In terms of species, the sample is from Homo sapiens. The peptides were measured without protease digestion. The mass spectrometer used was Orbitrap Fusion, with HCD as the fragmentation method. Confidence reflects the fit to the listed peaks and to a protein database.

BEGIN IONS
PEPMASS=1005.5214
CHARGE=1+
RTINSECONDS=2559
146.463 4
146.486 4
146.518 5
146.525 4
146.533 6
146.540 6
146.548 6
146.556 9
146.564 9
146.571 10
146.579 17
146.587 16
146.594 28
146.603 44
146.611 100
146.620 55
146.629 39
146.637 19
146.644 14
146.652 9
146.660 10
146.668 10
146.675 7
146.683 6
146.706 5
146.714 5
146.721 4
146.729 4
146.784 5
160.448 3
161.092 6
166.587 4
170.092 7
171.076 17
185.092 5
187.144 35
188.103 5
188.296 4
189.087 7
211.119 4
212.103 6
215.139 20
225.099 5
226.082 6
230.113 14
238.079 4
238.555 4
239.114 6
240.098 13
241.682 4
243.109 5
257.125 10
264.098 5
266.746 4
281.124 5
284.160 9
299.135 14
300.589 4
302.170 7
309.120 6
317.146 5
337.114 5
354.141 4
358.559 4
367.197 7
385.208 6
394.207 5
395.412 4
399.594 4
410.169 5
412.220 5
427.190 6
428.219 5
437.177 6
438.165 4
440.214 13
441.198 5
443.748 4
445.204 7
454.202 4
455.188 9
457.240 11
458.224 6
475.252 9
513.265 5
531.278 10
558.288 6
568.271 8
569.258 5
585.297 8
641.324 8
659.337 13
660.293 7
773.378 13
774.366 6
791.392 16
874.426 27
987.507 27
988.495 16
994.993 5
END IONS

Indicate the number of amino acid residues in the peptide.
9 amino acid residues.

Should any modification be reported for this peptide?
No reportable modification.

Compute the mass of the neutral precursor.
Taking the proton mass 1.00728 off the m/z and then multiplying by 1 gives 1004.514 Da.

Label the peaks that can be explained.
y4+	475.252
y7+	791.392
b2+	215.139
b3+	302.170
b5+	531.278
b6+	659.337
b7+	773.378
b8+	874.426
y4-H2O+	457.240
y4-NH3+	458.224
y5-H2O+	585.297
y7-NH3+	774.366
b4-H2O+	385.208
b5-H2O+	513.265
b6-H2O+	641.324
a2+	187.144
precursor-H2O+	987.507
precursor-NH3+	988.495
internal STQ-H2O	299.135
internal STQ	317.146
internal STQQ	445.204

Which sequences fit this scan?
  TLSTQQNTL, probability 99%

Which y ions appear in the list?
y4 and y7.